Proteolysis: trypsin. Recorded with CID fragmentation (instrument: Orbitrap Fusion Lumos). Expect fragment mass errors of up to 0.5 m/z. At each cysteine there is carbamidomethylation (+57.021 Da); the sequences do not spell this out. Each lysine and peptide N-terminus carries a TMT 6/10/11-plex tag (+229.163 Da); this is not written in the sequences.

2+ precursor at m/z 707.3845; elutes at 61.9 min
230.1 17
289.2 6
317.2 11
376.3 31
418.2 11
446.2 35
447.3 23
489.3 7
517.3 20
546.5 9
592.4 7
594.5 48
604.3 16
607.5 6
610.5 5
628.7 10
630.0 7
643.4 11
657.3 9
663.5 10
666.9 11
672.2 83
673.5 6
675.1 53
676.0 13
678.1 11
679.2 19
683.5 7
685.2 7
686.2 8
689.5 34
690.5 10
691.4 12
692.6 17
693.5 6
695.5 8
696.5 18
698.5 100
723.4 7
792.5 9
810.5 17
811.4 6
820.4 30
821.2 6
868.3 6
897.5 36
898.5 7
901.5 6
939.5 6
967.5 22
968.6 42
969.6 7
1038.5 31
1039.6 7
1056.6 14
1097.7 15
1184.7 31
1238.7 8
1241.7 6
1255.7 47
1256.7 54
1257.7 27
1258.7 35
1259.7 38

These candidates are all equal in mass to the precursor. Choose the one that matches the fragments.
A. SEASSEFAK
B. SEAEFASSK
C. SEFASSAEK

A fits best. Matches (b and y ions) = 16 for A, 8 for B and 8 for C.

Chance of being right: 0.99
Assignments: 289.2 is a1+; 317.2 is b1+; 376.3 is y1+; 418.2 is a2+; 446.2 is b2+; 447.3 is y2+; 489.3 is a3+; 517.3 is b3+; 594.5 is y3+; 604.3 is b4+; 673.5 is b5-H2O+; 691.4 is b5+; 698.5 is precursor-H2O++; 723.4 is y4+; 792.5 is y5-H2O+ or a6+; 810.5 is y5+; 811.4 is y5+ isotope; 820.4 is b6+; 821.2 is b6+ isotope; 897.5 is y6+; 898.5 is y6+ isotope; 939.5 is a7+; 967.5 is b7+; 968.6 is y7+; 969.6 is y7+ isotope; 1038.5 is b8+; 1039.6 is b8+ isotope; 1097.7 is y8+